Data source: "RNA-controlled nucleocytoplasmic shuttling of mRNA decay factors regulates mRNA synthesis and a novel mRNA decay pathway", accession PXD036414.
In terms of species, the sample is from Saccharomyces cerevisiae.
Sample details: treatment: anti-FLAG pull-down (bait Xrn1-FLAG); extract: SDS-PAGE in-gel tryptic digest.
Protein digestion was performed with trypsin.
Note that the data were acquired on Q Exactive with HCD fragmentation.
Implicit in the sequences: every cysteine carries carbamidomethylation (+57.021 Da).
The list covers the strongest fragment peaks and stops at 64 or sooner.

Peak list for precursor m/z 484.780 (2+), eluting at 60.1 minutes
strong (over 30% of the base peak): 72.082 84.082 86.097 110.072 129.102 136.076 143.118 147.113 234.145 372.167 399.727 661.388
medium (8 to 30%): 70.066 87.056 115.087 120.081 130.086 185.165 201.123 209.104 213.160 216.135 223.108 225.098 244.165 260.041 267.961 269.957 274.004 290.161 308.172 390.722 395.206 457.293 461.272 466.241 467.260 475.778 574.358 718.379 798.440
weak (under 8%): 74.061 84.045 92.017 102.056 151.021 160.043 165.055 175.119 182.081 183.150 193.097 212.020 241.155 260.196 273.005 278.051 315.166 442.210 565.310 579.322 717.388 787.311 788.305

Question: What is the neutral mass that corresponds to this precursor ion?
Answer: It comes to 967.545 Da, via (m/z − 1.00728) × 2.

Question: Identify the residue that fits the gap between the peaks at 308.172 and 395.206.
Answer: The match is serine (S): gap 87.034, residue mass 87.032.

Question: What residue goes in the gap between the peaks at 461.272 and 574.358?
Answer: Gap: 113.086 | Match: leucine or isoleucine (L/I) | Residue mass: 113.084

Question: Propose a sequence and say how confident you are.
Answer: GIHSIGGISK (confidence 0.99)

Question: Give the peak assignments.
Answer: 399.727 (y8²⁺); 110.072 (H immonium); 86.097 (L/I immonium); 661.388 (y7); 129.102 (y1-H2O); 147.113 (y1); 234.145 (y2); 84.082 (K-NH3 immonium); 143.118 (a2); 308.172 (b3); 390.722 (y8-H2O²⁺); 290.161 (b3-H2O); 130.086 (y1-NH3); 461.272 (y5); 216.135 (y2-H2O); 475.778 (precursor-H2O²⁺); 574.358 (y6); 395.206 (b4); 225.098 (internal HS); 201.123 (internal SI); 565.310 (b6); 315.166 (internal SIGG)